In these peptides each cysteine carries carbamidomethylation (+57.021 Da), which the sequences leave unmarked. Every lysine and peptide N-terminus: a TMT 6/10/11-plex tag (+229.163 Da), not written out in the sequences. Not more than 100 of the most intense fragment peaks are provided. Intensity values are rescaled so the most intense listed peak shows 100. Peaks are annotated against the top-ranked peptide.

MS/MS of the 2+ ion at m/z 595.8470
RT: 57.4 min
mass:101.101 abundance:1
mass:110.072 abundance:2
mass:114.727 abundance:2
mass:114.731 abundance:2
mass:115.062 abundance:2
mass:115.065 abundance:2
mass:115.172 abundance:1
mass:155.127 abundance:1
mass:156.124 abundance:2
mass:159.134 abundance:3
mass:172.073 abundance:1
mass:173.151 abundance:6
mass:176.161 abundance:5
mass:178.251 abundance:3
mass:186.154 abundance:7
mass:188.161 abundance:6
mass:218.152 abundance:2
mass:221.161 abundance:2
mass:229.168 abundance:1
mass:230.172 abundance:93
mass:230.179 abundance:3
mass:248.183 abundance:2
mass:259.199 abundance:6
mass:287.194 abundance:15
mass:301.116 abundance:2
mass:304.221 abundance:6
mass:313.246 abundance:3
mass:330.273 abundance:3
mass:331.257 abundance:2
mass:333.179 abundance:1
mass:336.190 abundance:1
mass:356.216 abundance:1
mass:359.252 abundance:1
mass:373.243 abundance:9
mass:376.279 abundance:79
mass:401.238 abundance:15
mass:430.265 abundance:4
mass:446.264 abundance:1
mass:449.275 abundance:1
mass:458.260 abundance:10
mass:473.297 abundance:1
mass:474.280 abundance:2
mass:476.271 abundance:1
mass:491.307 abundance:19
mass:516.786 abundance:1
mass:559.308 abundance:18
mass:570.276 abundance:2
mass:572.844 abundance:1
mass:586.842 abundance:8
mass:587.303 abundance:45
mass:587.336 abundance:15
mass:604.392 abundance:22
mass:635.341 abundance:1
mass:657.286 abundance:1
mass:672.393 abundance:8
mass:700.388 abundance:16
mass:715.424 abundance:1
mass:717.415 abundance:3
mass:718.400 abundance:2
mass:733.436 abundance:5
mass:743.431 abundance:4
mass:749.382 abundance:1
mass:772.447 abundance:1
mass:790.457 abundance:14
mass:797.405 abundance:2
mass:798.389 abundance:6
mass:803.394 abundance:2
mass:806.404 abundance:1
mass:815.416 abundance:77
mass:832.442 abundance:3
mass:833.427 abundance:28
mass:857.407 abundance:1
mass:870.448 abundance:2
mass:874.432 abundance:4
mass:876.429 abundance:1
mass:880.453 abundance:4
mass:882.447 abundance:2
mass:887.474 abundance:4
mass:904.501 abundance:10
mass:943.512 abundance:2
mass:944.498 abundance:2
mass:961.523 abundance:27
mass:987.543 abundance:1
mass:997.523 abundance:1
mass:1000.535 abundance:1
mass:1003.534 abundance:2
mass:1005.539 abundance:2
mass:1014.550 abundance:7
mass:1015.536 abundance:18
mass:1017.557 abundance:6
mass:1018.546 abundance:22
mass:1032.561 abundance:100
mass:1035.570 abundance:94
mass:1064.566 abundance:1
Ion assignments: y1 376.279; y2 491.307; y3 604.392; y4 733.436; y5 790.457; y6 904.501; b1 287.194; b2 401.238; b3 458.260; b4 587.303; b5 700.388; b6 815.416; y1-NH3 359.252; y2-H2O 473.297; y2-NH3 474.280; y4-H2O 715.424; y5-H2O 772.447; y6-NH3 887.474; b4-NH3 570.276; b6-H2O 797.405; b6-NH3 798.389; a1 259.199; a2 373.243; a3 430.265; a4 559.308; a5 672.393; precursor-H2O 2+ 586.842; precursor-NH3 2+ 587.336; int NG 172.073; int NGE 301.116; intact tag 230.172
Best match: GNGELDK
Confidence: 0.99
Modifications: only the fixed ones
Molecular formula: C45[13C]8H89N11[15N]2O17
Calculated mass: 1189.6708 Da
Matched intensity: 54%
Bond coverage: 6 of 6
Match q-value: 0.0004
Precursor neutral mass: 1189.679 Da
Residues the ladder does not order: none

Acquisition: Taxonomy: Desulfitobacterium hafniense DCB-2. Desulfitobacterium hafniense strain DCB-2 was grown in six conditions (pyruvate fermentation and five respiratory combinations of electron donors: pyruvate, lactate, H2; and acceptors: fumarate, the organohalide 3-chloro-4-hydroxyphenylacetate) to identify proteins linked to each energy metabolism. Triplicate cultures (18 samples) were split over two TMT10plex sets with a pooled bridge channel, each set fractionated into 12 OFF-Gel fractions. Enzyme used for proteolysis: trypsin. Instrument: Orbitrap Fusion Lumos, HCD.